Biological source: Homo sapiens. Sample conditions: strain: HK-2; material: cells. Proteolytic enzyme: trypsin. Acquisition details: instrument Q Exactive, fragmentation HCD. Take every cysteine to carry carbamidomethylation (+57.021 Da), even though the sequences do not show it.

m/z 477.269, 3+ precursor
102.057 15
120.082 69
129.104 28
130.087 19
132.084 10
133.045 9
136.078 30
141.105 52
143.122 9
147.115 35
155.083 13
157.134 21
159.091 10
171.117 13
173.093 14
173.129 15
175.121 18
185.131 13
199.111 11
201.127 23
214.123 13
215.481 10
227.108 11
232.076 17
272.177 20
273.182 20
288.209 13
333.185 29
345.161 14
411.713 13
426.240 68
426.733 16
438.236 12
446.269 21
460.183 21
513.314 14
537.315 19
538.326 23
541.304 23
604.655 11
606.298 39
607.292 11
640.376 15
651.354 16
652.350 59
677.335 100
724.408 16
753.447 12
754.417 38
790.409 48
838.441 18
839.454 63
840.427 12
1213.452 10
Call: LAEGLGVIACIGEK
Estimated probability: 0.99
Theoretical neutral mass: 1428.7647 Da; Explained intensity: 35%; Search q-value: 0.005; Protein: Triosephosphate isomerase (TPI1, P60174); Cleavage: one end was not made by the enzyme
Marked peaks:
102.057 15 E immonium
120.082 69 ?
129.104 28 y1-H2O
130.087 19 y1-NH3
132.084 10 ?
133.045 9 C(cam) immonium
136.078 30 ?
141.105 52 ?
143.122 9 ?
147.115 35 y1
155.083 13 ?
157.134 21 a2
159.091 10 ?
171.117 13 ?
173.093 14 ?
173.129 15 ?
175.121 18 ?
185.131 13 b2
199.111 11 ?
201.127 23 ?
214.123 13 ?
215.481 10 ?
227.108 11 ?
232.076 17 ?
272.177 20 ?
273.182 20 ?
288.209 13 ?
333.185 29 y3
345.161 14 int IAC
411.713 13 ?
426.240 68 ?
426.733 16 ?
438.236 12 ?
446.269 21 y4
460.183 21 ?
513.314 14 ?
537.315 19 ?
538.326 23 ?
541.304 23 b6
604.655 11 ?
606.298 39 y5
607.292 11 ?
640.376 15 b7
651.354 16 ?
652.350 59 ?
677.335 100 y6
724.408 16 ?
753.447 12 b8
754.417 38 ?
790.409 48 y7
838.441 18 ?
839.454 63 ?
840.427 12 ?
1213.452 10 ?